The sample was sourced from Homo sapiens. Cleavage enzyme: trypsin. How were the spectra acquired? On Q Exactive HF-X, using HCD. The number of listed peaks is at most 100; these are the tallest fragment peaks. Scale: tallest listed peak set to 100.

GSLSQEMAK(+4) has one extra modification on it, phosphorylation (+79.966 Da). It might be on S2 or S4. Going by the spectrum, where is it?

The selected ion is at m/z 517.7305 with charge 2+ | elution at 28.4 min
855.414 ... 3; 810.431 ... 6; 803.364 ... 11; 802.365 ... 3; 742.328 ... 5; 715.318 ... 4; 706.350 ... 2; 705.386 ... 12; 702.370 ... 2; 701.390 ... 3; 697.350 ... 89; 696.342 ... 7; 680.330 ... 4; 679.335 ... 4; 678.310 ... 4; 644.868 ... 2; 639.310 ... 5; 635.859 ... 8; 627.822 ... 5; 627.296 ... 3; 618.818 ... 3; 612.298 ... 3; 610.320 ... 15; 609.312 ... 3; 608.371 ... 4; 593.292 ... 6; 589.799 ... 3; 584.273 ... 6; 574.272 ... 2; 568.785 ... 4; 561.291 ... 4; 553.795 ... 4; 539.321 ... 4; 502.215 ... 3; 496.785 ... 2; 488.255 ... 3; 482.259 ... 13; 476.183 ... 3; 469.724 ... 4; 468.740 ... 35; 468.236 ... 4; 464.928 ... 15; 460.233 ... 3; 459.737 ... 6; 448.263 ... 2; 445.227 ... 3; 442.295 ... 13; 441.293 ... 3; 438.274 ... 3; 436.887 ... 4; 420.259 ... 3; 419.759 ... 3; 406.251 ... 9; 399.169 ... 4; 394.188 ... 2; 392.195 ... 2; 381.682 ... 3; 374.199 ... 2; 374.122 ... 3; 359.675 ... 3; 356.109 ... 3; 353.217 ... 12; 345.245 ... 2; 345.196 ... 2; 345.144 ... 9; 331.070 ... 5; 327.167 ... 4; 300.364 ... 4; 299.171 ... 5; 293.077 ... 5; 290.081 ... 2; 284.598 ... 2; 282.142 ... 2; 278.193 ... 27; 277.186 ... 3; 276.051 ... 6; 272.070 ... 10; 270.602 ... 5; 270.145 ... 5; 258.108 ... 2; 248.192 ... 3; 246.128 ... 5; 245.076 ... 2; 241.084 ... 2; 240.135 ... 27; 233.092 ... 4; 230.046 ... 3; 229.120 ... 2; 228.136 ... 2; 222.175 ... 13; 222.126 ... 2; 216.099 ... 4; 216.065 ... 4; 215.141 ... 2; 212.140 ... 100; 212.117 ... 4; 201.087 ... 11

The modification resides on S2; written in full, GS(ph)LSQEMAK(+4). Looking at y6+ at 697.350 and y7+ at 810.431, the match is with S2, not with S4.

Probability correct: 99%
Labelled peaks: y2+ 222.18; b3-H3PO4+ 240.14; b4-H3PO4+ 327.17; y3+ 353.22; prec-H3PO4++ 468.74; internal-SQEM 476.18; y4+ 482.26; b6-H3PO4+ 584.27; y5-NH3+ 593.29; y5+ 610.32; y6-H2O+ 679.34; y6-NH3+ 680.33; y6+ 697.35; y7+ 810.43